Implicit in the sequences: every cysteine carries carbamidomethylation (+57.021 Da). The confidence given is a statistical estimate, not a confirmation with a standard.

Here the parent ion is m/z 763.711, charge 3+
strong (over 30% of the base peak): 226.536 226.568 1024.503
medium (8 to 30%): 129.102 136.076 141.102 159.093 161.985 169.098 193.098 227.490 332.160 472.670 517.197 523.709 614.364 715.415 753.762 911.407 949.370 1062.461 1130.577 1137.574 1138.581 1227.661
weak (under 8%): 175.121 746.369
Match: HQEEYFDIPTSNLTPTQIR
Confidence: 90%
Calculated mass: 2288.1073 Da
Bonds covered: 5 of 18
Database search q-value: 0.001
Protein match: Thioredoxin-like fold domain-containing protein (FOMPIDRAFT_1037320, S8E0R1)
Precursor neutral mass: 2288.111 Da
Assigned peaks: 136.076: immonium Y | 175.121: y1 | 614.364: y5 | 715.415: y6 | 949.370: b7 | 1062.461: b8 | 1227.661: y11

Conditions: Species of origin: Fomitopsis pinicola. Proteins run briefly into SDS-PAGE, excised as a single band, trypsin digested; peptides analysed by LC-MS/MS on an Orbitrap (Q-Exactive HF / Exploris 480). The sample was digested using trypsin. What were the spectra measured on? Orbitrap Exploris 480.